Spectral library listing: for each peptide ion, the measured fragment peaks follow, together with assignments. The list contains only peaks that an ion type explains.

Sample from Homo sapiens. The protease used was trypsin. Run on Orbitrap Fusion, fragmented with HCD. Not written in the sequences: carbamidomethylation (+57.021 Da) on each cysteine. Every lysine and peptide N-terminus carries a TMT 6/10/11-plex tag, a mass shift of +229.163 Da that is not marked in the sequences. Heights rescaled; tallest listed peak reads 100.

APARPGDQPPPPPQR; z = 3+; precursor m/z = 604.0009
158.093	4	y1-NH3
175.118	31	y1
195.112	4	int PP
230.169	36	tag ion
270.107	9	int PGD
273.212	9	a1
297.671	5	y5++
301.207	18	b1
313.201	10	b4++
325.198	3	int PAR
346.199	7	y6++
383.205	4	y3-NH3
394.723	4	y7++
398.167	5	int PGDQ
447.753	89	b7++
469.299	5	b3
480.255	11	y4-NH3
497.281	11	y4
503.274	6	b8-NH3++
511.781	100	b8++
560.306	19	b9++
577.312	9	y5-NH3
594.334	23	y5
608.372	18	b4-NH3
608.832	13	b10++
657.360	9	b11++
674.362	8	y6-NH3
691.387	29	y6
755.393	9	y14++
788.438	28	y7
818.437	5	b14++
877.462	8	b7-NH3
894.501	5	b7
899.468	13	y8-NH3
916.494	28	y8
1005.524	3	b8-NH3
1185.595	13	y11
Probability correct: 0.99

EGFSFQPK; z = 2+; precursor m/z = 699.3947
120.080	13	imm(F)
230.169	97	tag ion
331.216	17	a1
359.212	26	b1
376.275	23	y1
388.240	2	a2
416.233	15	b2
473.327	100	y2
535.307	15	a3
563.301	20	b3
583.373	4	y3-H2O
584.360	12	y3-NH3
601.389	7	y3
622.340	7	a4
632.323	5	b4-H2O
650.332	29	b4
690.886	4	p-NH3++
748.451	7	y4
769.407	19	a5
779.385	6	b5-H2O
797.399	25	b5
835.488	9	y5
897.466	20	a6
925.459	46	b6
982.544	3	y6
1039.569	12	y7
Probability correct: 0.99

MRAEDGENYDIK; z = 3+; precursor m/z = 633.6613
136.076	69	imm(Y)
230.170	97	tag ion
359.202	21	b4++
376.275	100	y1
416.713	83	b5++
445.225	10	b6++
489.360	100	y2
500.285	8	b2-NH3
509.747	23	b7++
566.764	39	b8++
570.340	8	b3-H2O
571.324	14	b3-NH3
604.389	63	y3
627.985	22	p-NH3+++
697.301	18	b10-NH3++
700.365	17	b4-NH3
705.812	76	b10++
767.449	19	y4
815.394	15	b5-NH3
832.418	32	b5
871.427	23	b6-H2O
872.424	39	b6-NH3
881.492	15	y5
990.488	12	a7
1001.461	11	b7-NH3
1018.490	13	b7
1067.558	12	y7
1115.486	9	b8-NH3
1132.530	19	b8
1393.577	8	b10-NH3
1410.615	22	b10
Probability correct: 0.99